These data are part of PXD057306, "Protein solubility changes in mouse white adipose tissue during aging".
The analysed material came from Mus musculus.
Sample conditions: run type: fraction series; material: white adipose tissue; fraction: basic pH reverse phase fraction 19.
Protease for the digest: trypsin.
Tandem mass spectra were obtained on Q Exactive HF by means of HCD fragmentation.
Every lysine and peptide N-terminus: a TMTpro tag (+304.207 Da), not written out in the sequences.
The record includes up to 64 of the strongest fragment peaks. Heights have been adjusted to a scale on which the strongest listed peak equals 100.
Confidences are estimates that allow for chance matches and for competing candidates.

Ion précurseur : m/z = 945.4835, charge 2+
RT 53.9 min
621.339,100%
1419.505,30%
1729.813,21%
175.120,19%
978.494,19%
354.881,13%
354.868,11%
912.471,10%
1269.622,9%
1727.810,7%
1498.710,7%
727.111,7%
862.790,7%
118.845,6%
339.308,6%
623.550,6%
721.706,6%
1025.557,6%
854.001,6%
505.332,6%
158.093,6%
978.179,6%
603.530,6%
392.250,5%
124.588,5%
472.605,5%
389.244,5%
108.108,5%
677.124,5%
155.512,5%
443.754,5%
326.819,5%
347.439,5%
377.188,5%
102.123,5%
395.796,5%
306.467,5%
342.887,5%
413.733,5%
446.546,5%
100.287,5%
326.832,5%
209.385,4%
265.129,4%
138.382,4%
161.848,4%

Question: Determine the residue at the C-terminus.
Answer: The residue is arginine (R).

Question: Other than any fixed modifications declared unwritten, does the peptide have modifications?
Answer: No, nothing to report.

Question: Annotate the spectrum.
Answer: 175.120 -> y1, 621.339 -> y5, 978.494 -> y8, 1498.710 -> y12, 392.250 -> b1, 505.332 -> b2, 912.471 -> b5, 1025.557 -> b6, 1269.622 -> b8, 158.093 -> y1-NH3

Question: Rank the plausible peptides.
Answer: SLYEDLEDYPSVR
Confidence: 99%

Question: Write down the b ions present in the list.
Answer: b1, b2, b5, b6 and b8.

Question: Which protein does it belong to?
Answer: von Hippel-Lindau disease tumor suppressor (Vhl, P40338), residues 149 to 161.